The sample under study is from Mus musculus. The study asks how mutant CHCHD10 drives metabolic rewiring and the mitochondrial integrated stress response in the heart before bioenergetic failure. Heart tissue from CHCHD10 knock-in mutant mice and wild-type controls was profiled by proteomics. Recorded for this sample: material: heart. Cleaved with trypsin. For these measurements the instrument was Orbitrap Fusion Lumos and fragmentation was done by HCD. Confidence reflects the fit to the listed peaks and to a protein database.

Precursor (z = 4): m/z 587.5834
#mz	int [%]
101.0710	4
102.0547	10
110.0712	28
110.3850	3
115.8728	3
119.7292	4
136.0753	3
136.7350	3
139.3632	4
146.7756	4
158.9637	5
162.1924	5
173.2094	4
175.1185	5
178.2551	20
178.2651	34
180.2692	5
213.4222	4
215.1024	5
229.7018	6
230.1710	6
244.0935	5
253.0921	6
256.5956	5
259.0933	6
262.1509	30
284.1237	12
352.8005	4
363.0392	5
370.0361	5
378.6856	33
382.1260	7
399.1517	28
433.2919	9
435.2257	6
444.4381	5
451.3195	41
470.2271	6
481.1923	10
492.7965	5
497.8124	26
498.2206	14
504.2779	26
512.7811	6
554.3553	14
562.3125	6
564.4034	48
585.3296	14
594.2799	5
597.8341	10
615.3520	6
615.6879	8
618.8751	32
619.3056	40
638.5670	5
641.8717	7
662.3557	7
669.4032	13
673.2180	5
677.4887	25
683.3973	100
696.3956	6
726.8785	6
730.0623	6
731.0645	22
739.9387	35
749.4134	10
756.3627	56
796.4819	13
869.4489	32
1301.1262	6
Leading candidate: [TMTpro]-K[TMTpro]QELEEILHDLESR (confidence 0.99)
Modified residues: a TMTpro tag on the N-terminus and a TMTpro tag on K1
Formula: C90[13C]14H173N23[15N]4O33
Calculated monoisotopic mass: 2346.3040 Da
Mass error: +0.2 ppm
Intensity explained: 52%
Backbone bonds with an ion: 11 of 13
Protein match: Myosin-10 (Myh10, Q61879)
Species: Mus musculus
Precursor neutral mass: 2346.304 Da
Assigned peaks: 101.0710 is immonium Q; 102.0547 is immonium E; 110.0712 is immonium H; 175.1185 is y1; 253.0921 is internal HD; 259.0933 is internal EE; 262.1509 is y2; 378.6856 is y6++; 433.2919 is b2++; 435.2257 is y7++; 497.8124 is b3++; 504.2779 is y4; 554.3553 is b4++; 615.3520 is b10+++; 615.6879 is b10+++ isotope; 618.8751 is b5++; 619.3056 is y5; 683.3973 is b6++; 739.9387 is b7++; 756.3627 is y6; 796.4819 is b8++; 869.4489 is y7